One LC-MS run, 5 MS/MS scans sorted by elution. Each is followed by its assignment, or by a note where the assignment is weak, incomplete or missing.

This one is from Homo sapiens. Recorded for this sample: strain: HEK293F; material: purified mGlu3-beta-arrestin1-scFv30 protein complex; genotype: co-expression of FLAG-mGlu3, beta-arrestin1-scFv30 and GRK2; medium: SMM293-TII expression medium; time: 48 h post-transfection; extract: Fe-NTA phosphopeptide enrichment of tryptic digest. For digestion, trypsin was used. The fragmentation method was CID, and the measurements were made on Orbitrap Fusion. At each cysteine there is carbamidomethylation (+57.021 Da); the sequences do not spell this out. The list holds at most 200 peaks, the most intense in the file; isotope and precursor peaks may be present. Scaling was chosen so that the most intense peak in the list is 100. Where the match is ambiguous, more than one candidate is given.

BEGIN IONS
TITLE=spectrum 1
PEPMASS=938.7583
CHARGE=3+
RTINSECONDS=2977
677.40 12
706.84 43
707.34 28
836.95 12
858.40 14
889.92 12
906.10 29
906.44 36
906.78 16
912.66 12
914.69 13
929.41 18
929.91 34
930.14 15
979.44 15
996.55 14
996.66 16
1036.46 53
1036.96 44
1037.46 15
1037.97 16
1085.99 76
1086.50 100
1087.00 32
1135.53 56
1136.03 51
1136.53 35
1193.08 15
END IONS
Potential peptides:
* SDDNLVVDVSNEDPSSPRGSPAHS(ph)PR | speculative
* SDDNLVVDVSNEDPSS(ph)PRGSPAHSPR | speculative
* SDDNLVVDVSNEDPSSPRGS(ph)PAHSPR | speculative
The peaks do not settle the modification site.
Ion assignments, assuming the first: y13++ 706.84, y13++ 13C 707.34, b8 858.40, precursor-H3PO4+++ 906.10, precursor-H3PO4+++ 13C 906.44, precursor-H3PO4+++ 13C2 906.78, y17++ 929.41, y17++ 13C 929.91, y19++ 1036.46, y19++ 13C 1036.96, y19++ 13C2 1037.46, y19++ 13C3 1037.97, y20++ 1085.99, y20++ 13C 1086.50, y20++ 13C2 1087.00, y21++ 1135.53, y21++ 13C 1136.03, y21++ 13C2 1136.53

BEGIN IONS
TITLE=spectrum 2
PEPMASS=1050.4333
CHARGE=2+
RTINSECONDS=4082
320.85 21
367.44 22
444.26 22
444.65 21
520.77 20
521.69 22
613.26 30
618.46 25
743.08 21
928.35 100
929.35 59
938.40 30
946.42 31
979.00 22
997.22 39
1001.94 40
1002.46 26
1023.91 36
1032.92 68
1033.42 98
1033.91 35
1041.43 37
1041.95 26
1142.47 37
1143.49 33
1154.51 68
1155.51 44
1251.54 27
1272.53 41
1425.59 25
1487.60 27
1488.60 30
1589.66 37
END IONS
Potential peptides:
* (pyro)-QNSGAATSEETLNDS(ph)LEDR | tentative
Ion assignments: b7 613.26, y7 928.35, y7 13C 929.35, y8 1041.43, y9 1142.47, b12-H2O 1154.51, b12-H2O 13C 1155.51, y12 1487.60, y12 13C 1488.60

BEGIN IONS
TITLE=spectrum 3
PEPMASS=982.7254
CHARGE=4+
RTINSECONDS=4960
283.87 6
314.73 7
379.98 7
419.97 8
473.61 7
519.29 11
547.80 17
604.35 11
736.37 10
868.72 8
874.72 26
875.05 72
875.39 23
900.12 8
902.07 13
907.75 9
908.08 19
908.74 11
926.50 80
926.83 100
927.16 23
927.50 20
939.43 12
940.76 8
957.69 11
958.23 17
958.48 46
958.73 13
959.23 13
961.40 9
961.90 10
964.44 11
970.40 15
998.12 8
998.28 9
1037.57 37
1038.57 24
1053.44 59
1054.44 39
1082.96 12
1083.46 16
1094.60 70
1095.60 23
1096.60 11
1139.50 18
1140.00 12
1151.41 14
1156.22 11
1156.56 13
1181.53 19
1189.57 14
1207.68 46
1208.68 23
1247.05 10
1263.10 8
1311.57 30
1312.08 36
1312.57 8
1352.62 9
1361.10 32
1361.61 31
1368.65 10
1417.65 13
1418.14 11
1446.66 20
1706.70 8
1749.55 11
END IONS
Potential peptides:
* YRYQDEDT(ph)PPQEHISPQITNEVIGPELVHVSEK | fair
* Y(ph)RYQDEDTPPQEHISPQITNEVIGPELVHVSEK | speculative
The peaks do not settle the modification site.
Organism: Homo sapiens
Ion assignments, assuming the first: y9++ 519.29, y10++ 547.80, y11++ 604.35, b21+++ 874.72, b21+++ 13C 875.05, b21+++ 13C2 875.39, b22+++ 907.75, b22+++ 13C 908.08, y25+++ 926.50, y25+++ 13C 926.83, y25+++ 13C2 927.16, y25+++ 13C3 927.50, precursor-H3PO4++++ 958.23, precursor-H3PO4++++ 13C 958.48, precursor-H3PO4++++ 13C2 958.73, b15-H2O++ 961.40, b15-H2O++ 13C 961.90, b24+++ 964.44, b7 970.40, y9 1037.57, y9 13C 1038.57, b8-H3PO4 1053.44, b8-H3PO4 13C 1054.44, b17++ 1082.96, b17++ 13C 1083.46, y10 1094.60, y10 13C 1095.60, y10 13C2 1096.60, b18++ 1139.50, b18++ 13C 1140.00, b8 1151.41, b29+++ 1156.22, b29+++ 13C 1156.56, b19-NH3++ 1181.53, y11 1207.68, y11 13C 1208.68, b20++ 1247.05, b21++ 1311.57, b21++ 13C 1312.08, b21++ 13C2 1312.57, b22++ 1361.10, b22++ 13C 1361.61, b23-H3PO4++ 1368.65, b23++ 1417.65, b23++ 13C 1418.14

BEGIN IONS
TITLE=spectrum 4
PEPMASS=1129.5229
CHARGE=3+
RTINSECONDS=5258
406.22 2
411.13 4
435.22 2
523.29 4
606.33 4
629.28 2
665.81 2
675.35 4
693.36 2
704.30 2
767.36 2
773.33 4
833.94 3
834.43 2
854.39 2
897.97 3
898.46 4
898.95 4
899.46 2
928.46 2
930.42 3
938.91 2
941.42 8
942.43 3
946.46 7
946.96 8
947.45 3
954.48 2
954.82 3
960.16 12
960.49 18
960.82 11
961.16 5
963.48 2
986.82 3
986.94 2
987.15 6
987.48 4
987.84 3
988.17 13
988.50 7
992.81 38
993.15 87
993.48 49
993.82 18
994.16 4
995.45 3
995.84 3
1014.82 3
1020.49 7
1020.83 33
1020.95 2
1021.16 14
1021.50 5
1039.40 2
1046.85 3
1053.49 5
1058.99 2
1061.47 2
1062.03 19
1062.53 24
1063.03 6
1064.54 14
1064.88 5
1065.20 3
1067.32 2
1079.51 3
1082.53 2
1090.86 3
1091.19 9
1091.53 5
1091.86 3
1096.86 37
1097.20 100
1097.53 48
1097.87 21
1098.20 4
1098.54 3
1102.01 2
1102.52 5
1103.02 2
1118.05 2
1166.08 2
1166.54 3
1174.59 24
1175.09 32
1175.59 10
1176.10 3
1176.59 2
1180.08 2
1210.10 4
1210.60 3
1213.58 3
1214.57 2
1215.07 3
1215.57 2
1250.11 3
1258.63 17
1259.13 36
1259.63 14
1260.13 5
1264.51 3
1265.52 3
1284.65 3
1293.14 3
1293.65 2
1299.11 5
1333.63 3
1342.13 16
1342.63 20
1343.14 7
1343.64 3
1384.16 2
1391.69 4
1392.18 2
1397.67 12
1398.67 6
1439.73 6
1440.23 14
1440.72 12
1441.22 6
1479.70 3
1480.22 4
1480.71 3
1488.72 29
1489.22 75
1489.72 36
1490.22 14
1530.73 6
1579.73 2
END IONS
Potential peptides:
* TQT(ph)PPVS(ph)PAPQPTEERLPSSPVYEDAASFK | tentative
* T(ph)QTPPVS(ph)PAPQPTEERLPSSPVYEDAASFK | speculative
The peaks do not settle the modification site.
Organism: Homo sapiens
Ion assignments, assuming the first: b3 411.13, y4-NH3 435.22, y5 523.29, b6-H3PO4 606.33, int. PPVS(ph)PA 629.28, b6 704.30, y7 767.36, b7-H3PO4 773.33, y15++ 833.94, y15++ 13C 834.43, y16++ 898.46, y16++ 13C 898.95, y16++ 13C2 899.46, y8 930.42, b16++ 938.91, b9-H3PO4 941.42, b9-H3PO4 13C 942.43, b17-H3PO4++ 946.46, b17-H3PO4++ 13C 946.96, b17-NH3++ 986.94, y27+++ 992.81, y27+++ 13C 993.15, y27+++ 13C2 993.48, y27+++ 13C3 993.82, b17++ 995.45, b9 1039.40, y19++ 1062.03, y19++ 13C 1062.53, y19++ 13C2 1063.03, precursor-H3PO4+++ 1096.86, precursor-H3PO4+++ 13C 1097.20, precursor-H3PO4+++ 13C2 1097.53, precursor-H3PO4+++ 13C3 1097.87, b11-H3PO4 1166.54, y21++ 1174.59, y21++ 13C 1175.09, y21++ 13C2 1175.59, y21++ 13C3 1176.10, b22-H3PO4++ 1180.08, y22++ 1210.10, y22++ 13C 1210.60, y11 1213.58, y23-NH3++ 1250.11, y23++ 1258.63, y23++ 13C 1259.13, y23++ 13C2 1259.63, y23++ 13C3 1260.13, b11 1264.51, b11 13C 1265.52, y24-H3PO4++ 1293.14, y24-H3PO4++ 13C 1293.65, y24++ 1342.13, y24++ 13C 1342.63, y24++ 13C2 1343.14, y24++ 13C3 1343.64, y13 1397.67, y13 13C 1398.67, y27-H3PO4++ 1439.73, y27-H3PO4++ 13C 1440.23, y27-H3PO4++ 13C2 1440.72, y27-H3PO4++ 13C3 1441.22, y27-H2O++ 1479.70, y27++ 1488.72, y27++ 13C 1489.22, y27++ 13C2 1489.72, y27++ 13C3 1490.22

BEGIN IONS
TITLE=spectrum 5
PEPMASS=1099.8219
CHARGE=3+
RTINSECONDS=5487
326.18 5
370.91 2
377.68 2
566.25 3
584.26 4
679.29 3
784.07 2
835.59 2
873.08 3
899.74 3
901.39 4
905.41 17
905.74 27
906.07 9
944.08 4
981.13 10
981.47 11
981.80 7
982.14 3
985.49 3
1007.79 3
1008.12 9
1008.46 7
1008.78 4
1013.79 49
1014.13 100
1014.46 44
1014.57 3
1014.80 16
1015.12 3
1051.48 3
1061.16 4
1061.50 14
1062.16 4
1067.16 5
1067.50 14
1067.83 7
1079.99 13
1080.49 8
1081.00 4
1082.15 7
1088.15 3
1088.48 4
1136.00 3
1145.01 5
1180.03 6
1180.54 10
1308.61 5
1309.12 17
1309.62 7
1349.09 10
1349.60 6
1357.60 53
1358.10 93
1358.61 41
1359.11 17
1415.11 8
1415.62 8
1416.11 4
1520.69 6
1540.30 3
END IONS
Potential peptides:
* EEPLDPEEAEGPLSLVTTANHS(ph)PDFDHDR | tentative
* EEPLDPEEAEGPLS(ph)LVTTANHSPDFDHDR | speculative
The peaks do not settle the modification site.
Ion assignments, assuming the first: int. PLD 326.18, b5-H2O 566.25, b5 584.26, y7 901.39, y27+++ 1013.79, y27+++ 13C 1014.13, y27+++ 13C2 1014.46, y27+++ 13C3 1014.80, y18++ 1051.48, precursor-H3PO4+++ 1067.16, precursor-H3PO4+++ 13C 1067.50, precursor-H3PO4+++ 13C2 1067.83, y19++ 1079.99, y19++ 13C 1080.49, y19++ 13C2 1081.00, y20-NH3++ 1136.00, y21++ 1180.03, y21++ 13C 1180.54, y24-H3PO4++ 1308.61, y24-NH3++ 1349.09, y24-NH3++ 13C 1349.60, y24++ 1357.60, y24++ 13C 1358.10, y24++ 13C2 1358.61, y24++ 13C3 1359.11, y25++ 1415.11, y25++ 13C 1415.62, y25++ 13C2 1416.11